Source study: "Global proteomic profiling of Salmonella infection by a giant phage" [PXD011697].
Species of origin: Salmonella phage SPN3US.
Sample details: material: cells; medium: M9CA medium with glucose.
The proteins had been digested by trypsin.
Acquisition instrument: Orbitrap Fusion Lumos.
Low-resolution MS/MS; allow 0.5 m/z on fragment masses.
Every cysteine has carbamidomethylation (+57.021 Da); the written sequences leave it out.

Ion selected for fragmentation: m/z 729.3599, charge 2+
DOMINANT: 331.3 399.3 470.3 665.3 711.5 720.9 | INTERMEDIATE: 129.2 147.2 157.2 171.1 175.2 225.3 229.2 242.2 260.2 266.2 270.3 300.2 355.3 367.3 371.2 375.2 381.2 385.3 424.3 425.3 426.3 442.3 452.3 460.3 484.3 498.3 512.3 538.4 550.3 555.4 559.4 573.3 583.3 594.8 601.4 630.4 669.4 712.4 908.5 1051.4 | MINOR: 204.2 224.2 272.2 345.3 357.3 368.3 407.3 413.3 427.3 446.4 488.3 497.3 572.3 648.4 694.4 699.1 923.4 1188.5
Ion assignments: y1 (175.2); y4 (550.3); y7 (923.4); y8 (1051.4); y9 (1188.5); y9²⁺ (594.8); b2 (270.3); b3 (407.3); b5 (648.4); b7 (908.5); y1-H2O (157.2); y5-H2O²⁺ (331.3); b5-H2O (630.4); a1 (129.2); a2 (242.2)
Interpretation: RIHQLMENCTR, probability 99%
Molecular formula: C58H100N22O18S2 | Calculated monoisotopic mass: 1456.7027 Da | Precursor error: +1.7 ppm | Bonds covered: 6 of 10 | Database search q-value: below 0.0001 | Measured neutral mass: 1456.705 Da | Order not fixed by the main ion series: R1-I2, M6-E7, N8-T10